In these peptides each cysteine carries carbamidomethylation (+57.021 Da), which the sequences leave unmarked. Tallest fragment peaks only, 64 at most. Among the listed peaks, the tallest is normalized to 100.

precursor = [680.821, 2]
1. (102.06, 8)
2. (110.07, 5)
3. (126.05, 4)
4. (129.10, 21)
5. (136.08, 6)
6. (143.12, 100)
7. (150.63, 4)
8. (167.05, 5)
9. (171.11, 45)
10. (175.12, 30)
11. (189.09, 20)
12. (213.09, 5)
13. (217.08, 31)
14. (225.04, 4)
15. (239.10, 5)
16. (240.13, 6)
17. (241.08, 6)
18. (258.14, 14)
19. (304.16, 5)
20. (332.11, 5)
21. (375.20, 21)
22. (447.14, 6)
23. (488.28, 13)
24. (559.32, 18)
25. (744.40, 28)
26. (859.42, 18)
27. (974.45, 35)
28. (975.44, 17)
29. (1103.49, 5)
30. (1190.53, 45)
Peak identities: a2 at 143.12; y11 at 1190.53; b2 at 171.11; y9 at 974.45; SE internal at 217.08; y1 at 175.12; y7 at 744.40; y3 at 375.20; SE-CO internal at 189.09; y5 at 559.32; y8 at 859.42; b3 at 258.14; y4 at 488.28; immonium E at 102.06; b3-H2O at 240.13; SEDD internal at 447.14; y10 at 1103.49; y2 at 304.16; SED internal at 332.11
Top hit: AVSEDDGQALAER
Confidence: high
Modifications: none
Formula: C54H89N17O24
Calculated mass: 1359.6266 Da
Neutral mass: 1359.627 Da

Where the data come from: Species: Glycine max. Soybean seeds were inoculated with the rhizobacteria Rhizobium sp. SL42, Hydrogenophaga sp. SL48, or both, with or without Bradyrhizobium japonicum, and grown under optimal or 150 mM NaCl conditions. Leaf proteomes were compared between inoculated and control plants to study growth promotion and salt stress responses. Sample conditions: material: leaf; setting: growth chamber, vermiculite; time: 28 days after planting. Cleaved with trypsin. MS/MS acquired on Q Exactive HF.